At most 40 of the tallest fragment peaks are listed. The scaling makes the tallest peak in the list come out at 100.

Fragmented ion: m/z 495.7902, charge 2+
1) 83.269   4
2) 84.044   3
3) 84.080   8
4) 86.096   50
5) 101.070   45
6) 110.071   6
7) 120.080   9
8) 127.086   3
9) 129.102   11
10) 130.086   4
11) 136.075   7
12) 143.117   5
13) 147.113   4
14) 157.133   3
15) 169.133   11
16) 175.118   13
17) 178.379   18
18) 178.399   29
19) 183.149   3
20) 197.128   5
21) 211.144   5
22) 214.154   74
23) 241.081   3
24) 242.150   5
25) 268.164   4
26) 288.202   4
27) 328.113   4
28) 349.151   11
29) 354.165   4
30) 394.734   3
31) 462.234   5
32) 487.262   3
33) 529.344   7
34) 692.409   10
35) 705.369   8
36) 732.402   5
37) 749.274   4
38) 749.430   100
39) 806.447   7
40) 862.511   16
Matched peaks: 175.118 (y(1) +R) | 288.202 (y(2) +L) | 529.344 (y(4) +QL) | 692.409 (y(5) +Y) | 749.430 (y(6) +G) | 862.511 (y(7) +L) | 242.150 (b(2) +[+57.0215]-AL) | 462.234 (b(4) +GY) | 732.402 (y(6)-NH3) | 101.070 (a(1)) | 214.154 (a(2)) | 349.151 (internal GYQ) | 84.044 (imm. Q-NH3) | 86.096 (imm. L/I) | 136.075 (imm. Y)
Candidate peptides:
#1 [+57.0215]-ALGYQLLR - high, 85%
Mods: carbamidomethylation on the N-terminus
Formula: C45H75N13O12
Protein: N-fatty-acyl-amino acid synthase/hydrolase PM20D1 (PM20D1, Q6GTS8)
Observed mass: 989.566 Da

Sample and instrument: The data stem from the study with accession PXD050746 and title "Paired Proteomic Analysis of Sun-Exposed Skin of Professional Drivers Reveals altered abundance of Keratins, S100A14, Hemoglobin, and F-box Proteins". The sample analysed here came from Homo sapiens. Recorded for this sample: material: facial skin (microdermabrasion sample). Enzymatic digestion was performed using trypsin. Spectra from Orbitrap Fusion Lumos, fragmentation method HCD.